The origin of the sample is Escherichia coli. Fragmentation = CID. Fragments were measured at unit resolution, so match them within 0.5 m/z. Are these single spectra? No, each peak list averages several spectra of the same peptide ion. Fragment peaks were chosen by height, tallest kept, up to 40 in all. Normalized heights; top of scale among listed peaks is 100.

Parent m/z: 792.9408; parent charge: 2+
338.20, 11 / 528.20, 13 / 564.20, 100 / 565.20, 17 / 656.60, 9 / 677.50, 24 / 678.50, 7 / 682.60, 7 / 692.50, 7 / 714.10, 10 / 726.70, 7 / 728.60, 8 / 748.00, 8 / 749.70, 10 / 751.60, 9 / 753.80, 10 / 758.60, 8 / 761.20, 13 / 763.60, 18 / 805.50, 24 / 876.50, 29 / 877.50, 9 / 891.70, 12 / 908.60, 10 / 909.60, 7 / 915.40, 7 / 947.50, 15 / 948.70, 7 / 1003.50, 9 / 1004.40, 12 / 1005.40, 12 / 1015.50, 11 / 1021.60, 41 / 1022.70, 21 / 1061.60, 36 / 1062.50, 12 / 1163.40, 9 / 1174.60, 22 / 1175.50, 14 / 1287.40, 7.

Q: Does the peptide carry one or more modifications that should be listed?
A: No, none to report.

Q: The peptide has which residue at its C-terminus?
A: Arginine (R)

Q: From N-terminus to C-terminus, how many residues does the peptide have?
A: Residues: 14.

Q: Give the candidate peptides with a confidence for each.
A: PSLILNAAQIPEYR
Certainty: near certain

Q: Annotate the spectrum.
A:
338.20 → y2
564.20 → y4
565.20 → y4 isotope
677.50 → y5
678.50 → y5 isotope
692.50 → b7-17
805.50 → y6
876.50 → y7
877.50 → y7 isotope
908.60 → b9
909.60 → b9 isotope
947.50 → y8
1021.60 → b10
1022.70 → b10 isotope
1061.60 → y9
1062.50 → y9 isotope
1174.60 → y10
1175.50 → y10 isotope

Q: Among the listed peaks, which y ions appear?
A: y2, y4, y5, y6, y7, y8, y9 and y10.

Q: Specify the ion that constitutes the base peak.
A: The m/z 564.20 peak is y4, meaning the last 4 residues (PEYR), charge 1+.

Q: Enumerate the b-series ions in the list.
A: b9 and b10.